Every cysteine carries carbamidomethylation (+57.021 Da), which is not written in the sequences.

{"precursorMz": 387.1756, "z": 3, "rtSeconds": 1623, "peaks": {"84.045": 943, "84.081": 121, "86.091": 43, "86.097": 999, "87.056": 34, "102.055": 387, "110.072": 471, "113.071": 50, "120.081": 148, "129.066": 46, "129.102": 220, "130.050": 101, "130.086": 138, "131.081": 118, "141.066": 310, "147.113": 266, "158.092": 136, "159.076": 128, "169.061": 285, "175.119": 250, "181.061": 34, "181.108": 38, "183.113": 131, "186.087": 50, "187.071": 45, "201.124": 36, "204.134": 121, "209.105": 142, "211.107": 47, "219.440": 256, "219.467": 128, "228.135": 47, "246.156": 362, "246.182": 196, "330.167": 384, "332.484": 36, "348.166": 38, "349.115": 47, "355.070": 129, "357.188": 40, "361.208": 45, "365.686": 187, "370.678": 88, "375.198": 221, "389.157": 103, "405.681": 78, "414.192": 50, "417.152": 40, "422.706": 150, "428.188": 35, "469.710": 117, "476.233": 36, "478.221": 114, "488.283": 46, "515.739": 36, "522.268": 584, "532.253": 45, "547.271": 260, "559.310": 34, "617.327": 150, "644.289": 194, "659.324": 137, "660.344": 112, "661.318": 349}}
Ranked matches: {"EGENAHFEAR": "firm"}
Calculated monoisotopic mass: 1158.5054 Da | Precursor mass error: -0.4 ppm | Cleavages seen: 9 of 9 | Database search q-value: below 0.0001
Fragment matches: 175.119 (y1); 246.156 (y2); 375.198 (y3); 522.268 (y4); 659.324 (y5); 330.167 (y5^2); 365.686 (y6^2); 422.706 (y7^2); 515.739 (y9^2); 187.071 (b2); 158.092 (y1-NH3); 357.188 (y3-H2O); 414.192 (y7-NH3^2); 478.221 (y8-H2O^2); 169.061 (b2-H2O); 102.055 (a1); 159.076 (a2); 84.045 (imm. E-H2O); 87.056 (imm. N); 110.072 (imm. H); 120.081 (imm. F)
Likely co-fragmented peptide: LNADDVK, charge 2, m/z 387.70; its peaks: 147.113 (y1); 228.135 (b2); 246.182 (y2); 361.208 (y3); 476.233 (y4); 547.271 (y5); 661.318 (y6)

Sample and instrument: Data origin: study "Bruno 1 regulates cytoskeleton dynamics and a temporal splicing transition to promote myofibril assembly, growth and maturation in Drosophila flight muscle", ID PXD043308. The biological material was derived from Drosophila melanogaster. Sample details: material: flight muscle. Peptides were generated by digestion with trypsin. Instrument: Q Exactive HF, HCD.